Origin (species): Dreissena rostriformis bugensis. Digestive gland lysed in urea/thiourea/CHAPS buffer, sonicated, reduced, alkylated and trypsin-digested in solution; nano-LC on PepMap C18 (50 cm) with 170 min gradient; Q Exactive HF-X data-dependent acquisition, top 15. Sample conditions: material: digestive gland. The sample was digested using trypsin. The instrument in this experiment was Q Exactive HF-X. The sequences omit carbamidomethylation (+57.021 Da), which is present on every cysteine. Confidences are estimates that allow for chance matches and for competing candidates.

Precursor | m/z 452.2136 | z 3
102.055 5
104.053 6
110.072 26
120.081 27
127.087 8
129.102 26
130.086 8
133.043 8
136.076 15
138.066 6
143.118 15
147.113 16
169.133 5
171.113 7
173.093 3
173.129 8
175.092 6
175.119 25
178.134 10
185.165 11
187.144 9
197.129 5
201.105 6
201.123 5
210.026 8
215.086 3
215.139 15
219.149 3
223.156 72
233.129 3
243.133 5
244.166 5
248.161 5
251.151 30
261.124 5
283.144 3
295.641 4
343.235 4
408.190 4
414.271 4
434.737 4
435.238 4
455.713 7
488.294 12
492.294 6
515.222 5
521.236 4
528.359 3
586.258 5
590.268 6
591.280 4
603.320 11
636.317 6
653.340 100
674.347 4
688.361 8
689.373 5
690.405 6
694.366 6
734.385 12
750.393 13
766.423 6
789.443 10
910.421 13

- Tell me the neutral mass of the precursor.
  By the relation M = (m/z − 1.00728) × 3, M is 1353.619 Da.

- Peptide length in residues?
  11 residues.

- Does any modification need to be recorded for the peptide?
  No, there is none to report.

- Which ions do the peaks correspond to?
  102.06 [E immonium]; 104.05 [M immonium]; 120.08 [F immonium]; 133.04 [C(cam) immonium]; 175.12 [y1]; 215.14 [a2]; 243.13 [b2]; 455.71 [y7++]; 488.29 [y4]; 521.24 [y8++]; 603.32 [y5]; 750.39 [y6]; 910.42 [y7]

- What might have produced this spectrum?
  - LEAMCFDGQKR (firm, 99%)